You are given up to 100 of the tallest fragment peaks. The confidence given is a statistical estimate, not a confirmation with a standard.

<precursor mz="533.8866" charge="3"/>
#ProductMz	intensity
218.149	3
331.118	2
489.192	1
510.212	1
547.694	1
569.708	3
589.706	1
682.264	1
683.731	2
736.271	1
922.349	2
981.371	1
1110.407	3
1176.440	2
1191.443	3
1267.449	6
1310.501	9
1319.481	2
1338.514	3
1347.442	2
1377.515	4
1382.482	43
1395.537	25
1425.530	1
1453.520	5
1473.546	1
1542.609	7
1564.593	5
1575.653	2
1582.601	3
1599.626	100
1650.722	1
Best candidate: GFGFVDFNSEEDAK with a potassium ion in place of a proton (+37.956 Da) (unlocalised) [0.90]
Source protein: Nucleolin (NCL, P19338) | Residues: 611-624 | Organism: Homo sapiens | Measured neutral mass: 1598.638 Da
Peak annotations:
- 1599.626: parent
- 1382.482: b12
- 1395.537: y12
- 1542.609: y13
- 1267.449: b11
- 1453.520: b13
- 1377.515: y12-H2O
- 218.149: y2
- 1338.514: y11
- 1191.443: y10
- 922.349: b8
- 1425.530: a13

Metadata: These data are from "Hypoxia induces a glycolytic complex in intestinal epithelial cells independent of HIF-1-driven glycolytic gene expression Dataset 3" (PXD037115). The sample is from Homo sapiens. Conditions of this sample: strain: Caco-2; material: cells. Proteolytic enzyme: trypsin. Acquisition was done on Q Exactive. Note that fragments of known charge are reported as if singly charged.